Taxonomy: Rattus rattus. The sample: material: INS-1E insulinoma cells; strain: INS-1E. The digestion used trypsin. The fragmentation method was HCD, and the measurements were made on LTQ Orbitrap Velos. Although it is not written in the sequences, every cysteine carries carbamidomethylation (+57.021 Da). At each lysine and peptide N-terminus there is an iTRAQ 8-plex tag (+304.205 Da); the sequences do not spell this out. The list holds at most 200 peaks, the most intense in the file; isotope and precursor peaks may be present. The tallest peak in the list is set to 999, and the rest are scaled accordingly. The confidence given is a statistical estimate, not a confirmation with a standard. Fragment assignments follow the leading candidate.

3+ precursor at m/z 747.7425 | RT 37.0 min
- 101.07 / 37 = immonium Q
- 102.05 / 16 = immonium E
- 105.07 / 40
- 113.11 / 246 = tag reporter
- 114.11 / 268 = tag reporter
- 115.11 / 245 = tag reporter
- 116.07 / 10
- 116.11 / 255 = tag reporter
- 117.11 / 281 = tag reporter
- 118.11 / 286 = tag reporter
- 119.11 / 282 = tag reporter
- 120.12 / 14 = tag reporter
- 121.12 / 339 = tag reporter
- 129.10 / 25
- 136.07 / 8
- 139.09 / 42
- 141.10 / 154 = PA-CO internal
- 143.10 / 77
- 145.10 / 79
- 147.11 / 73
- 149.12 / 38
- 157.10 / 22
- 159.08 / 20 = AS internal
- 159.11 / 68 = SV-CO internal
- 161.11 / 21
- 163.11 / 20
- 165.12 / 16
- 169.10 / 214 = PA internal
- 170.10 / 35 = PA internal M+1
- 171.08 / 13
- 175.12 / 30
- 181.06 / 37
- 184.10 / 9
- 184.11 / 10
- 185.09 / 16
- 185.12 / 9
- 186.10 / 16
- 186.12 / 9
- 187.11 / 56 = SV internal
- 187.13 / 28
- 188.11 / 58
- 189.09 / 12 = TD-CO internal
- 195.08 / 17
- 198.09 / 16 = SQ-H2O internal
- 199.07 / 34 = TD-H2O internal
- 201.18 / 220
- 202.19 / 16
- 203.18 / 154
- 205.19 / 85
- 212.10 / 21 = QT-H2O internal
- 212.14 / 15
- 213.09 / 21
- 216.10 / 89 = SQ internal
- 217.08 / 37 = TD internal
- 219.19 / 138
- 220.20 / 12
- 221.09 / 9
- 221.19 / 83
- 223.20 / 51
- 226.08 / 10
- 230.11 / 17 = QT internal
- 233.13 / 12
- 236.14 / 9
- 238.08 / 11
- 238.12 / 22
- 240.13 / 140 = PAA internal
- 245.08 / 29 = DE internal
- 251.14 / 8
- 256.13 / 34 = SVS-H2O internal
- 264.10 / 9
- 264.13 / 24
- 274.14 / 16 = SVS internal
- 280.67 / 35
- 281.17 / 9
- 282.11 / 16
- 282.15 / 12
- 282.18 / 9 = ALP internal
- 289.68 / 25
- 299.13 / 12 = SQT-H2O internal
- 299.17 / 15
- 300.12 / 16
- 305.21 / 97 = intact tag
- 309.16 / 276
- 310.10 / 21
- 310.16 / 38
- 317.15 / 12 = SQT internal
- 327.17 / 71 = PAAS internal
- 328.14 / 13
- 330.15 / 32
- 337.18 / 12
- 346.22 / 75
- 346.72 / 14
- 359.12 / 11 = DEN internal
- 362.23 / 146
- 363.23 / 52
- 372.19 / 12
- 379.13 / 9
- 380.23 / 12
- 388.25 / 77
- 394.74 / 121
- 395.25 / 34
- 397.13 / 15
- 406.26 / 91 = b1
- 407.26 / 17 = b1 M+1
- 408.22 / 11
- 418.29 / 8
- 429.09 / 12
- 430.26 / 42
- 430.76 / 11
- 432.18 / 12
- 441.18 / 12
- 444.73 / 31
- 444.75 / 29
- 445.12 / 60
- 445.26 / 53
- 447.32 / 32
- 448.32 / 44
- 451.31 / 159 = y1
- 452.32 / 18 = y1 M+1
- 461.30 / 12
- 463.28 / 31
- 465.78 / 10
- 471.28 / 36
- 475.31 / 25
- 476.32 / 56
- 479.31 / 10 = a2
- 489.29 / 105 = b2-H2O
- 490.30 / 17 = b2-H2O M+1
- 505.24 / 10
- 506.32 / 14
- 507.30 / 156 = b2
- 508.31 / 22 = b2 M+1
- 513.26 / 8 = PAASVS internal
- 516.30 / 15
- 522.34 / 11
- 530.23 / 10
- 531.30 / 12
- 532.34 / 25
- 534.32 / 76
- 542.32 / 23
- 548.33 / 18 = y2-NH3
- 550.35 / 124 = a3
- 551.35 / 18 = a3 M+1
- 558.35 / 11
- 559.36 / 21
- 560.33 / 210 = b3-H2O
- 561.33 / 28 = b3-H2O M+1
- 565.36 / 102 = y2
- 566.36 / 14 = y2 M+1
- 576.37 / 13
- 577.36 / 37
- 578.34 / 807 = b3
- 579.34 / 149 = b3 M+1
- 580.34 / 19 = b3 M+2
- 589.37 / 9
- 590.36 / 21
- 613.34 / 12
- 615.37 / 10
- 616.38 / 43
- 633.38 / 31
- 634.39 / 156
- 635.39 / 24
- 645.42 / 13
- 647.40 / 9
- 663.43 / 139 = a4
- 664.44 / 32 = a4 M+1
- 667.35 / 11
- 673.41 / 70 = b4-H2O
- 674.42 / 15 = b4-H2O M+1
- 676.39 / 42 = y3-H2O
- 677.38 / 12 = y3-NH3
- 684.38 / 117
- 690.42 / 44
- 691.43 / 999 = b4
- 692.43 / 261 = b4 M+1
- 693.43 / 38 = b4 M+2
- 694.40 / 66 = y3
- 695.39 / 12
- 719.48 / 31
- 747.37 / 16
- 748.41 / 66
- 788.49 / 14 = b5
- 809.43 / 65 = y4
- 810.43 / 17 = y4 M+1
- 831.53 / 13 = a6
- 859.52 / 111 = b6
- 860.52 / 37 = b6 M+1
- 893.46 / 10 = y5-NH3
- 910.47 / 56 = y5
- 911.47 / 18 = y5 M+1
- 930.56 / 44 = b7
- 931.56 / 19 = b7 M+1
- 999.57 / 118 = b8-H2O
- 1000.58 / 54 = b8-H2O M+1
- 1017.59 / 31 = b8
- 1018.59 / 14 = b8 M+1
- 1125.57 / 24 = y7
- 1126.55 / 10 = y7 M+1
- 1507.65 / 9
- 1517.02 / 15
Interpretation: TTALPAASVSQTDENK
Estimated probability: 99%
Alternatives: -
Modifications: only the fixed ones | Formula: C81[13C]14H161N25[15N]2O34 | Monoisotopic mass: 2240.2110 Da | Error: -2.4 ppm | Intensity explained: 65% | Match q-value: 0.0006 | Neutral mass: 2240.206 Da | Order not shown by the fragments: S10-Q11